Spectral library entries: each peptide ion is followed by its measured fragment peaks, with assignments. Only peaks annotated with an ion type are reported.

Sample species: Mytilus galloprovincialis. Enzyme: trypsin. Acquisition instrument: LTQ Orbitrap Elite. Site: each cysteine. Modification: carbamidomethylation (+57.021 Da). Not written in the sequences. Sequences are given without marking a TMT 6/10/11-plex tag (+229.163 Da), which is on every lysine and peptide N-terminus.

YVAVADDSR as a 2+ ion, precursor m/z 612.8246
112.09(12%) = R-NH3 immonium
136.08(17%) = Y immonium
158.09(17%) = y1-NH3
175.12(44%) = y1
230.17(100%) = intact tag
245.12(23%) = y2-NH3
262.15(90%) = y2
365.24(16%) = a1
377.18(25%) = y3
393.23(34%) = b1
492.30(33%) = b2
563.34(43%) = b3
662.40(30%) = b4
848.47(35%) = b6
Conf.: almost certain

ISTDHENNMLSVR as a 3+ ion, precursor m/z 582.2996
175.12(14%) = y1
230.17(17%) = intact tag
361.22(8%) = y3
605.34(8%) = y5
646.36(100%) = b4
719.39(9%) = y6
833.43(20%) = y7
962.47(15%) = y8
Conf.: almost certain

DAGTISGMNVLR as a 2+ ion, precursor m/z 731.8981
104.05(9%) = M immonium
158.09(5%) = y1-NH3
175.12(34%) = y1
230.17(58%) = intact tag
271.18(10%) = y2-NH3
288.20(5%) = y2
345.20(25%) = b1
370.24(4%) = y3-NH3
387.27(6%) = y3
388.24(7%) = a2
390.14(6%) = internal SGMN
416.23(5%) = b2
473.26(6%) = b3
484.29(6%) = y4-NH3
546.31(9%) = a4
556.29(6%) = b4-H2O
574.30(28%) = b4
659.39(5%) = a5
687.39(20%) = b5
774.42(15%) = b6
776.41(16%) = y7
813.43(7%) = b7-H2O
831.44(56%) = b7
889.49(11%) = y8
934.49(8%) = a8
962.48(32%) = b8
990.54(6%) = y9
1047.56(11%) = y10
1076.52(53%) = b9
1100.58(7%) = y11-H2O
1118.59(100%) = y11
1147.60(10%) = a10
1175.59(5%) = b10
1462.79(12%) = parent
Conf.: almost certain

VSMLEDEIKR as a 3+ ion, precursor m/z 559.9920
102.05(20%) = E immonium
175.12(45%) = y1
230.17(100%) = intact tag
301.24(24%) = a1
329.24(20%) = b1
416.27(37%) = b2
515.35(23%) = y2-NH3
519.32(9%) = a3
547.31(64%) = b3
628.43(15%) = y3-NH3
660.39(52%) = b4
774.50(10%) = y4
904.47(68%) = b6
1001.54(13%) = y6-NH3
1018.57(28%) = y6
1033.50(25%) = b7
1131.65(19%) = y7
1349.73(40%) = y9
Conf.: almost certain